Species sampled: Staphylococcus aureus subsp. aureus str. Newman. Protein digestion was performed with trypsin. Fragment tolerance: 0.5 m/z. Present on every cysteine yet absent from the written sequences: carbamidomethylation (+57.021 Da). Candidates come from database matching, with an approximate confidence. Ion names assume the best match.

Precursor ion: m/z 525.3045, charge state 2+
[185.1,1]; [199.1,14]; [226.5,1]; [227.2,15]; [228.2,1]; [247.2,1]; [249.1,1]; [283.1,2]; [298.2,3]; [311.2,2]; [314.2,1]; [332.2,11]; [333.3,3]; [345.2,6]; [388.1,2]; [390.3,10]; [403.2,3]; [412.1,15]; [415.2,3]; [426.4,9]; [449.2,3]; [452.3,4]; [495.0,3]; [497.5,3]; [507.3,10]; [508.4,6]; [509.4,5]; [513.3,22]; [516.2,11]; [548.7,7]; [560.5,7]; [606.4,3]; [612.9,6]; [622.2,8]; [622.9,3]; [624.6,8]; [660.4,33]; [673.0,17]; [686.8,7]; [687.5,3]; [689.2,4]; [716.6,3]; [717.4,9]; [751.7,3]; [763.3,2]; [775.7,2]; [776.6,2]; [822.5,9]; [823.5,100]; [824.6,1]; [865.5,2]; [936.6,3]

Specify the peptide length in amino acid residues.
9 amino acid residues.

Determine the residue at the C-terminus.
Arginine (R)

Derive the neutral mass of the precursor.
1048.594 Da, calculated as (m/z − 1.00728) × 2.

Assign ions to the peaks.
ion	m/z
y7	823.5
y6	660.4
y5	513.3
b2	227.2
a2	199.1
prec-H2O 2+	516.2
b3	390.3
y4	426.4
b5-H2O	606.4
y8	936.6
y2	298.2
y7 13C	824.6

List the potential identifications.
LLYFSGAIR[+10.0083]
How sure: 0.99

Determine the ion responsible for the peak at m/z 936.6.
At m/z 936.6: y8, corresponding to the last 8 residues (LYFSGAIR), charge 1+.

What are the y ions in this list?
y2, y4, y5, y6, y7 and y8.

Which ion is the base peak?
Peak m/z 823.5 -> y7: the last 7 residues (YFSGAIR), charge 1+.

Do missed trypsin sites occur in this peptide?
No missed cleavages.